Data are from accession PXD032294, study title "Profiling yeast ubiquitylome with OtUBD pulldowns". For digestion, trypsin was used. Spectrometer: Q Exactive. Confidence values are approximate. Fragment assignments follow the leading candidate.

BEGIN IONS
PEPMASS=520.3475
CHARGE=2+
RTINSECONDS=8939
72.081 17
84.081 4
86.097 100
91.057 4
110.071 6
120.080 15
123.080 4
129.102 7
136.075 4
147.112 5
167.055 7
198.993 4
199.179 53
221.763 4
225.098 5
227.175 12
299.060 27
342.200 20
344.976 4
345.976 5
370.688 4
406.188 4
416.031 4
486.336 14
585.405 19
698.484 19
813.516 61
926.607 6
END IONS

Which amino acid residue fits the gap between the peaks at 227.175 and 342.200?
It works out to 115.025, which fits aspartate (D) (residue mass 115.027).

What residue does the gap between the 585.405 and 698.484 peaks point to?
Delta = 113.079; match: leucine or isoleucine (L/I) (residue mass 113.084).

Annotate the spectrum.
486.336 is y4, 585.405 is y5 +V, 698.484 is y6 +L, 813.516 is y7 +D, 926.607 is y8 +I, 227.175 is b2 +LI, 342.200 is b3 +D, 199.179 is a2, 72.081 is Imm-V, 86.097 is Imm-L/I

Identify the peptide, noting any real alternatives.
LIDLVVVLR (prob. 99%)

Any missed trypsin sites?
No missed sites.

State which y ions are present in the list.
y4, y5, y6, y7 and y8.